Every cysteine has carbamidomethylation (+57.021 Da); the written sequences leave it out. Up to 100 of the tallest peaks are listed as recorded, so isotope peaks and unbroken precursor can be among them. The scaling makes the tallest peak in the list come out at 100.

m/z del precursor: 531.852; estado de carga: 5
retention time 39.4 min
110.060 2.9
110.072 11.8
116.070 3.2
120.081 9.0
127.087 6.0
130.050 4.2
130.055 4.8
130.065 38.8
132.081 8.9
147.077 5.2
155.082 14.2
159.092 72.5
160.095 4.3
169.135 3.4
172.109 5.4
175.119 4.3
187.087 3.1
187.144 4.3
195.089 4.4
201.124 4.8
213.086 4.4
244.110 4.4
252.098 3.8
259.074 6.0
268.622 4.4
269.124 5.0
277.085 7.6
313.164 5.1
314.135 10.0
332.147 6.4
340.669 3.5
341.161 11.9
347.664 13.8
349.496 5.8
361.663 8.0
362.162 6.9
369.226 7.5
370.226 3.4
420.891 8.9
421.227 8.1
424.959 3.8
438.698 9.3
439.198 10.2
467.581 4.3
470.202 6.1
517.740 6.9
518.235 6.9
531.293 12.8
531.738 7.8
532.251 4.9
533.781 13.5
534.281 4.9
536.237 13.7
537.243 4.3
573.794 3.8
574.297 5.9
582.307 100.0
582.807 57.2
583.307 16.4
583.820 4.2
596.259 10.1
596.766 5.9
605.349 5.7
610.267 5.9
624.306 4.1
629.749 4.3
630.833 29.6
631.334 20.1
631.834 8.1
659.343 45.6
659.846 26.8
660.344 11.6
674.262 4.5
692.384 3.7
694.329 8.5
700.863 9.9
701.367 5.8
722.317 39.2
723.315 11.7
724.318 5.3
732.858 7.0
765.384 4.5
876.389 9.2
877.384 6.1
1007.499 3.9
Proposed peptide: HGHFGWPGWEM(ox)GPPGNWSPRPPR
Est. probability: 99%
Modified residues: oxidation on M11
Chemical formula: C123H163N37O29S
Intensity explained: 76%
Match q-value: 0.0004
Organism: Homo sapiens
Stretches of unproven order: H1-G2, F4-G5, P7-G8, W9-E10, G15-R20
Fragment matches:
110.072 → Imm-H
120.081 → Imm-F
127.087 → int(PG-CO)
155.082 → int(PG)
159.092 → Imm-W
160.095 → Imm-W isotope
175.119 → y1
195.089 → b2
244.110 → int(GW)
259.074 → int(EM(ox)-H2O)
268.622 → b5 2+
269.124 → int(PGN)
277.085 → int(EM(ox))
314.135 → b3-H2O
332.147 → b3
341.161 → int(GWP)
361.663 → b6 2+
362.162 → b6 2+ isotope
369.226 → y3
370.226 → y3 isotope
420.891 → y11 3+
421.227 → y11 3+ isotope
438.698 → b8 2+
439.198 → b8 2+ isotope
470.202 → int(PGWE)
533.781 → y9 2+
534.281 → y9 2+ isotope
536.237 → b5
537.243 → b5 isotope
573.794 → y10-NH3 2+
582.307 → y10 2+
582.807 → y10 2+ isotope
583.307 → y10 2+ 2nd isotope
596.259 → b10 2+
605.349 → y5-NH3
630.833 → y11 2+
631.334 → y11 2+ isotope
631.834 → y11 2+ 2nd isotope
659.343 → y12 2+
659.846 → y12 2+ isotope
660.344 → y12 2+ 2nd isotope
674.262 → int(PGWEM(ox)G)
692.384 → y6-NH3
700.863 → y13-CH4SO 2+
701.367 → y13-CH4SO 2+ isotope
722.317 → b6
723.315 → b6 isotope
724.318 → b6 2nd isotope
732.858 → y13 2+
876.389 → b8

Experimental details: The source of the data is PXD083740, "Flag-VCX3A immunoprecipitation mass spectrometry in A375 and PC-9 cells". The origin of the sample is Homo sapiens. Experimental condition: material: nuclear extract; genotype: doxycycline-inducible 3xFlag-VCX3A; extract: anti-Flag immunoprecipitate. Proteins were cut into peptides with trypsin. Instrument: Q Exactive HF, HCD.